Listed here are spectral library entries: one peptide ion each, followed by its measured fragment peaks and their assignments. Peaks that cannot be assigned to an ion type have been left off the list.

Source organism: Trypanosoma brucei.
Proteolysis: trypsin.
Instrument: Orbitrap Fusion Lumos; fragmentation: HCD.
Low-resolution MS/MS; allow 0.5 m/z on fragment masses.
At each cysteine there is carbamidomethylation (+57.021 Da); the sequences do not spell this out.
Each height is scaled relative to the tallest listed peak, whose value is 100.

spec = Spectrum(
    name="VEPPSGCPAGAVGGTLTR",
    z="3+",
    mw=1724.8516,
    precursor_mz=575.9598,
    masses=[604.38, 831.58, 605.40, 703.47, 201.18, 547.37, 229.20, 727.37, 832.58, 749.39, 999.61, 704.49, 175.16, 548.35, 774.49, 1023.53, 567.37, 1000.64, 902.54, 728.37, 259.18, 490.36, 276.17, 699.38, 952.45, 1024.52, 389.34],
    heights=[100, 35, 31, 27, 22, 20, 18, 16, 13, 12, 11, 10, 10, 8, 7, 7, 7, 6, 6, 6, 6, 6, 5, 5, 5, 5, 5],
    ion=["y(6)", "y(9)", "y(6) 13C", "y(7)", "a(2)", "y(5)", "b(2)", "b(7)", "y(9) 13C", "y(16)²⁺", "y(11)", "y(7) 13C", "y(1)", "y(5) 13C", "y(8)", "b(11)", "b(6)", "y(11) 13C", "y(10)", "b(7) 13C", "y(2)-NH3", "y(4)", "y(2)", "a(7)", "b(10)", "b(11) 13C", "y(3)"]
)
How sure: secure